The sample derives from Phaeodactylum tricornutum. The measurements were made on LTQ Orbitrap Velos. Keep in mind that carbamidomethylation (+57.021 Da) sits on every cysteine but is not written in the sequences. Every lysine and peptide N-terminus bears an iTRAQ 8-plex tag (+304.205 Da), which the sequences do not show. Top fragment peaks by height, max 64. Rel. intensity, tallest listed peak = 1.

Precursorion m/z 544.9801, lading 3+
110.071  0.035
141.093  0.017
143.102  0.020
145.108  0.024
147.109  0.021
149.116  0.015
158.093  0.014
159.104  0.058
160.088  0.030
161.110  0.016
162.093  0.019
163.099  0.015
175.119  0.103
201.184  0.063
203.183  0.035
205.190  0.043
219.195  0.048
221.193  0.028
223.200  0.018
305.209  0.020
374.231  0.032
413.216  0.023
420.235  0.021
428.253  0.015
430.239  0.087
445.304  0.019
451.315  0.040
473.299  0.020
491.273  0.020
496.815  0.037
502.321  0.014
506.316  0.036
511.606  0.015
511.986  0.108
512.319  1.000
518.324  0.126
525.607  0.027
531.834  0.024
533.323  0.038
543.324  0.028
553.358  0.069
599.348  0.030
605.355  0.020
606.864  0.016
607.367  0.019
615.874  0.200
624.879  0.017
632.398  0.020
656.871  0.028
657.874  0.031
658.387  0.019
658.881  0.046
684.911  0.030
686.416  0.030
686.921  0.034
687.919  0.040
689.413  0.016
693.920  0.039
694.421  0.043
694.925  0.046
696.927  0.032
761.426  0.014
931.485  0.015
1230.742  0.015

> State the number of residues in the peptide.
Its length is 9 residues.

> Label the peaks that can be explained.
512.319 parent-H3PO4+++ | 175.119 y1+ | 430.239 y4+ | 553.358 b5-H3PO4++ | 496.815 b4-H3PO4++ | 543.324 y5+ | 531.834 y7++ | 413.216 y4-NH3+ | 473.299 b2-H3PO4+ | 305.209 intact tag | 158.093 y1-NH3+

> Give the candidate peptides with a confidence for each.
S[+79.9663]VSKLPSAR
Confidence: 98%

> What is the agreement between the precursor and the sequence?
Compared with the calculated m/z (544.9813), the error amounts to -2.2 ppm.

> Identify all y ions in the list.
y1, y4, y5 and y7.

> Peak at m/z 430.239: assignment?
The ion y4+ accounts for m/z 430.239: the last 4 residues (PSAR), charge 1+.